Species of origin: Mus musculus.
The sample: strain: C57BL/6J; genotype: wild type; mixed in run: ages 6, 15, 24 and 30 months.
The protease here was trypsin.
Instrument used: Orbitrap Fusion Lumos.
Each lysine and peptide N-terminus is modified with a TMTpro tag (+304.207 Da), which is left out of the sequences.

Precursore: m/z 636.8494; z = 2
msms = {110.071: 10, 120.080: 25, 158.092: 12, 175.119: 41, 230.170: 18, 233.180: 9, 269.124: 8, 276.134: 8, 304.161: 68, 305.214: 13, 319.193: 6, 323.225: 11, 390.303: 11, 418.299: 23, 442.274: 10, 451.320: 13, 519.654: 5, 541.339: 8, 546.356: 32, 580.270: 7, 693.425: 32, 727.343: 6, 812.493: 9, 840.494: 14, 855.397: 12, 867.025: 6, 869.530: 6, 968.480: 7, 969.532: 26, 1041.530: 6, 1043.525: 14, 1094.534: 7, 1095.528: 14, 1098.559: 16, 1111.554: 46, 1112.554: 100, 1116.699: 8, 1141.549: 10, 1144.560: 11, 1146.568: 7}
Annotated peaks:
y1: 175.119
y2: 304.161
y4: 580.270
y5: 727.343
y6: 855.397
b1: 418.299
b2: 546.356
b3: 693.425
b4: 840.494
b5: 969.532
y1-NH3: 158.092
a1: 390.303
a4: 812.493
internal-QF: 276.134
imm. F: 120.080
tag ion: 305.214
Hits:
* LQFFEER 0.99
PTMs: only the fixed ones; Mass error: +0.6 ppm; Share of listed intensity explained: 49%; Bonds covered: 6 of 6; Protein's organism: Mus musculus; Residues the ladder does not order: none